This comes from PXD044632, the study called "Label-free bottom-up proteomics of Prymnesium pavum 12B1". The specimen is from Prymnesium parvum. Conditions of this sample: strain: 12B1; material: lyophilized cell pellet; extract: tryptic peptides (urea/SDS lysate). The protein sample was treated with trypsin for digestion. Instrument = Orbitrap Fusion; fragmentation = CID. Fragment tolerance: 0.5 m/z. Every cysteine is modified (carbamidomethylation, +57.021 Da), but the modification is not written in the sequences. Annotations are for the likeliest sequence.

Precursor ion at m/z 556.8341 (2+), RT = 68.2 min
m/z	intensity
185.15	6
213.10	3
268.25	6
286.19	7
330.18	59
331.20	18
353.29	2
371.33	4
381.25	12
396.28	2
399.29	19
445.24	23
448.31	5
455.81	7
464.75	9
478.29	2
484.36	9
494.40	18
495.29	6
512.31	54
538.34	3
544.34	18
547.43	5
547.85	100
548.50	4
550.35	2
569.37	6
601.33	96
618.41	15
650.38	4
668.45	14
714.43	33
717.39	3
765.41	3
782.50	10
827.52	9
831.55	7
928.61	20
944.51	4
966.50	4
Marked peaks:
- y3, 331.20
- y4, 445.24
- y5, 544.34
- y6, 601.33
- y7, 714.43
- y8, 827.52
- y9, 928.61
- y9++, 464.75
- b2, 185.15
- b3, 286.19
- b4, 399.29
- b5, 512.31
- b6, 569.37
- b7, 668.45
- b8, 782.50
- b10, 966.50
- y9-H2O++, 455.81
- b3-H2O, 268.25
- b4-H2O, 381.25
- b5-H2O, 494.40
- b7-H2O, 650.38
- b8-NH3, 765.41
- a4, 371.33
- a5, 484.36
- p-H2O++, 547.85
- b5-H2O isotope, 495.29
Likeliest peptide: IATLLGVNPSK (confidence 99%)
Modifications: none; Precursor error: -5.8 ppm; Taxon: Prymnesium parvum; Neutral mass: 1111.654 Da; Residues the ladder does not order: I1-A2, P9-S10